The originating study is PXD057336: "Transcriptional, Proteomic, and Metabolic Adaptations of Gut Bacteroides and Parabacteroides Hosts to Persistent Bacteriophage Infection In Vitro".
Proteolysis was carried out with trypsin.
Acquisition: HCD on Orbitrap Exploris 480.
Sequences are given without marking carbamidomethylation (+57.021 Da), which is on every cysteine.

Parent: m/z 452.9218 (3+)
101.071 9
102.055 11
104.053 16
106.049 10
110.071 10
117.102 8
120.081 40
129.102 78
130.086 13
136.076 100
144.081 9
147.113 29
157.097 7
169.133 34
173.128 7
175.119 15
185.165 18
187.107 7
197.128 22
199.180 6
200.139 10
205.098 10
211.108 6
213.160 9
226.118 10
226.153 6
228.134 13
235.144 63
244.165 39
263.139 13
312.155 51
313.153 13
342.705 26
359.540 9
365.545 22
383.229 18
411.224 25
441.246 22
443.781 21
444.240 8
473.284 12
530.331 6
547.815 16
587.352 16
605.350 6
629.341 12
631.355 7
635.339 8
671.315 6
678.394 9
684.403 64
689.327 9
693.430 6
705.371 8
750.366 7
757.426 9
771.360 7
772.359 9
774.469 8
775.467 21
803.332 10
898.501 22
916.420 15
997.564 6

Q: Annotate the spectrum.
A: 147.11 is y_1+ +K | 244.17 is y_2+ +P | 530.33 is y_5+ +SAK | 587.35 is y_6+ +G | 684.40 is y_7+ +P | 342.71 is y_7++ | 898.50 is y_9+ +DV | 997.56 is y_10+ +V | 547.82 is y_11++ +P | 365.55 is y_11+++ | 629.34 is y_12++ +Y | 263.14 is b_2+ +VY | 129.10 is y_1-H2O+ | 130.09 is y_1-NH3+ | 226.15 is y_2-H2O+ | 383.23 is y_8-H2O++ | 441.25 is b_4-H2O+ | 235.14 is a_2+ | 169.13 is int. PV-CO | 197.13 is int. PV | 200.14 is int. AK | 312.16 is int. PVD | 313.15 is int. PGSA | 411.22 is int. PVDV | 136.08 is imm Y

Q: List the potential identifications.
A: VYPVDVPGSAKPK
Certainty: 99%